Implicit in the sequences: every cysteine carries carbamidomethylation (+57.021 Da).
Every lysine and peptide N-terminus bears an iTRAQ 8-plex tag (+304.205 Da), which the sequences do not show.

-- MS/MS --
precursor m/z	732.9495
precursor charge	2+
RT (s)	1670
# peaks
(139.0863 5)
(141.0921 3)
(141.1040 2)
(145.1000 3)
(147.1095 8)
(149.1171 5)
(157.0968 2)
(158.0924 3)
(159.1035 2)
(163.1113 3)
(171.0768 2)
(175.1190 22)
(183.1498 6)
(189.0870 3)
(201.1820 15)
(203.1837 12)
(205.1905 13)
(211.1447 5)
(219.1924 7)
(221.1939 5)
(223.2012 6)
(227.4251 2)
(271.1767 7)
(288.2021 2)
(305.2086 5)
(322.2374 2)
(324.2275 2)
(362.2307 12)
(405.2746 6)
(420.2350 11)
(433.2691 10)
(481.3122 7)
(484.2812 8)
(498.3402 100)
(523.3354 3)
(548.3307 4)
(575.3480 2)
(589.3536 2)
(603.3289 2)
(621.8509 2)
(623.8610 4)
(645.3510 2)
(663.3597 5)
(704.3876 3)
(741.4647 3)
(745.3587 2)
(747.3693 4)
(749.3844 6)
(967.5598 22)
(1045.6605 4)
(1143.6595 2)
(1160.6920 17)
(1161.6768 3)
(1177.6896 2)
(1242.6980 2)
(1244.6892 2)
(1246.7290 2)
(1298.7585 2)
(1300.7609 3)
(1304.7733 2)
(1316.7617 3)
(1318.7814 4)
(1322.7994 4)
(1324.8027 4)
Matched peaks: 158.09: y1-NH3; 175.12: y1; 183.15: int. PI-CO; 211.14: int. PI; 271.18: y2-NH3; 288.20: y2; 324.23: int. PIL; 420.24: b1; 481.31: y4-NH3; 498.34: y4; 523.34: y6++; 548.33: int. KD; 589.35: b5++; 967.56: b3; 1045.66: y6; 1160.69: b5-NH3; 1177.69: b5
Top candidate: DKDPILR (0.65)
Neutral mass: 1463.884 Da

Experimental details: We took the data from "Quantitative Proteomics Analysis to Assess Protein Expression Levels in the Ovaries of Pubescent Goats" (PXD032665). The sample material stems from Capra hircus. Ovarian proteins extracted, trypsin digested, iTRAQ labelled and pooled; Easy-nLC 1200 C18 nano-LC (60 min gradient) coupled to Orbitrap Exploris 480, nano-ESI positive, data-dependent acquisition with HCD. Conditions of this sample: strain: Anhui white goat; material: ovary; itraq mix: prepubertal and pubertal ovaries. The protein sample was treated with trypsin for digestion.